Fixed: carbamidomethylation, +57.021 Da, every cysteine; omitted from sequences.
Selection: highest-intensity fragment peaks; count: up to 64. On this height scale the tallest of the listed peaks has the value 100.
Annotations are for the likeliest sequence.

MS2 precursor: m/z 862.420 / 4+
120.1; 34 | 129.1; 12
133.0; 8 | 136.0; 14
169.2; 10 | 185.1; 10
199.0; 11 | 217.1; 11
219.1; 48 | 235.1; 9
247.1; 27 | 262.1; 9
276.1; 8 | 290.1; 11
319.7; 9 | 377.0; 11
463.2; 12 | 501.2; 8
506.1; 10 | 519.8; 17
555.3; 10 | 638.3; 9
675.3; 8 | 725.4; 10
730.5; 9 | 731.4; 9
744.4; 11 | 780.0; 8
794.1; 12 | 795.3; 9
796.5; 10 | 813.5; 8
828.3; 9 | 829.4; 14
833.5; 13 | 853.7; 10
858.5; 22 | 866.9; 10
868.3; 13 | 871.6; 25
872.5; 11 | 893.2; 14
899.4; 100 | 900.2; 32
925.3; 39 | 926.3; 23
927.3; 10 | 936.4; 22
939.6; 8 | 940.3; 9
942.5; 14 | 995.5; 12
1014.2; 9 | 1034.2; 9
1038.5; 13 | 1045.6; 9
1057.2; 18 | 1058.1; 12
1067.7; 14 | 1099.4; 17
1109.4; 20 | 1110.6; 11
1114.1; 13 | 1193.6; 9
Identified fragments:
  501.2 y4
  638.3 y5 +H
  319.7 y5^2
  868.3 y7 +TE
  925.3 y8 +G
  1038.5 y9 +I
  519.8 y9^2
  1109.4 y10 +A
  555.3 y10^2
  871.6 y16^2
  1057.2 y19^2 +SFH
  1193.6 y21^2 +CL
  866.9 y23^3 +VL
  899.4 y24^3 +P
  1067.7 y28^3
  247.1 b2 +VF
  219.1 a2
  463.2 b4 or y8^2
  120.1 F immonium
  136.0 Y immonium
  926.3 y8 iso1
  1110.6 y10 iso1
Putative peptide: VFTDCEPVLCLSFHPTGDYVAIGTEHNVLR
Probability: 99%
Other contenders: none
Modified residues: only the fixed ones
Calculated mass: 3445.6435 Da
Cleavages seen: 12 of 29
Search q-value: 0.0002
Source protein: Cleavage stimulation factor subunit 1 (CstF50, Q9V9V0)
Neutral mass: 3445.651 Da
Order not fixed by the main ion series: V1-F2, T3-E6, V8-L9, C10-L11, S12-H14, P15-V20, T24-E25, N27-R30

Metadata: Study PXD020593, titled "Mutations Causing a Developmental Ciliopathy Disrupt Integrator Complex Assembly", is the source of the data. The study's record names Drosophila melanogaster and Homo sapiens. Nuclear extracts, anti-FLAG agarose immunoprecipitation, S-Trap digestion with trypsin; nanoLC-MS/MS on C18 PepMap column, Orbitrap Fusion, positive mode top-speed DDA with ion-trap CID MS/MS, label free. Conditions of this sample: strain: S2. Digestion was done with trypsin. The instrument in this experiment was Orbitrap Fusion. Expect fragment mass errors of up to 0.5 m/z.